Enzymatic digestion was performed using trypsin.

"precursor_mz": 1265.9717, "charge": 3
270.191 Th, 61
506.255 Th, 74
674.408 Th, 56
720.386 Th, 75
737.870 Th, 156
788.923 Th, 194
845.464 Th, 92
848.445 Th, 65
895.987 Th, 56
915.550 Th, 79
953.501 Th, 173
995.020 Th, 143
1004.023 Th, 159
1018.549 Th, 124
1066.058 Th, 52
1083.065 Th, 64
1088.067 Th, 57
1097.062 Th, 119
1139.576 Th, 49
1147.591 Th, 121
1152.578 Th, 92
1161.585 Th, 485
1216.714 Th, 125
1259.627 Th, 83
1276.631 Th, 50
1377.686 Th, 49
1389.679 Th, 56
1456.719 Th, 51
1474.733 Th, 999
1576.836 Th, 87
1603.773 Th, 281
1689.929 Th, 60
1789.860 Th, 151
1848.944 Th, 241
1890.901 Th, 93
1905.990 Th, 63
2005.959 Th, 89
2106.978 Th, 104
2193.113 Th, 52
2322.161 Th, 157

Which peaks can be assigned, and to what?
506.255 -> y4, 720.386 -> y6 +TI, 848.445 -> y7 +Q, 1018.549 -> y9 +GL, 1147.591 -> y10 +E, 1276.631 -> y11 +E, 1377.686 -> y12 +T, 1474.733 -> y13 +P, 737.870 -> y13(2+), 1603.773 -> y14 +E, 1789.860 -> y15 +W, 1890.901 -> y16 +T, 2106.978 -> y18 +TD, 270.191 -> b2 +RI, 674.408 -> b6, 915.550 -> b8 +QI, 1216.714 -> b11 +TSI, 1576.836 -> b15, 788.923 -> b15(2+), 1689.929 -> b16 +I, 845.464 -> b16(2+), 895.987 -> b17(2+) +T, 1905.990 -> b18 +D, 953.501 -> b18(2+), 1004.023 -> b19(2+) +T, 2193.113 -> b20 +W, 1097.062 -> b20(2+), 2322.161 -> b21 +E, 1161.585 -> b21(2+), 1389.679 -> b25(2+), 1456.719 -> y13-H2O, 995.020 -> b19-H2O(2+), 1088.067 -> b20-H2O(2+), 1152.578 -> b21-H2O(2+)

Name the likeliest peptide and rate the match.
RIPGLHQITSIGSTDITDTWEPTEEGLQTIETTR [99%]

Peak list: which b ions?
b2, b6, b8, b11, b15, b16, b17, b18, b19, b20, b21 and b25.

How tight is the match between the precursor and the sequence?
Error -0.8 ppm vs. calculated m/z 1265.9727.

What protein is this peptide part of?
(thale cress) hypothetical protein (AT9943_LOCUS1748, A0A7G2DUN1), residues 18 to 51 (not unique: other genes encoding it, 5).